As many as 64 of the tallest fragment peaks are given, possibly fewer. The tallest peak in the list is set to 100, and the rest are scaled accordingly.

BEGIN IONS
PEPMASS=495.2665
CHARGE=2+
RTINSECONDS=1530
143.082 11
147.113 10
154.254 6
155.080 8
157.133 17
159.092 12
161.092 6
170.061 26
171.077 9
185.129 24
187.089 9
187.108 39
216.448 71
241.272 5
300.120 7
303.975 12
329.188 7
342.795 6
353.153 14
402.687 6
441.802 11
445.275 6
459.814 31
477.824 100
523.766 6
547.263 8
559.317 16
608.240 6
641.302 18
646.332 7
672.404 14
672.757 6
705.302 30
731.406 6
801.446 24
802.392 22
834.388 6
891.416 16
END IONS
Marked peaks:
y1 +K 147.113
y4 +VQA 445.275
y5 +N 559.317
y6 +L 672.404
y7 +E 801.446
b2-18 171.077
b3-18 300.120
a2 161.092
Likeliest peptide: STELNVQAK 0.99
Mods: none | Calculated mass: 988.5189 Da | Bond coverage: 5 of 8 | Protein: Protein piccolo isoform X1 (pcloa, A0AC58J9N3) | Order not shown by the fragments: S1-T2, V6-A8

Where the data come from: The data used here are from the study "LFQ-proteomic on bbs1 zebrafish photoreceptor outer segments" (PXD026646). The biological material was derived from Danio rerio. Sample details: material: photoreceptor outer segments (retina); genotype: wild type sibling; time: adult, 5 months; extract: sucrose gradient enriched outer segments. Proteolysis was carried out with trypsin. Precursors were fragmented using HCD; instrument: Q Exactive HF.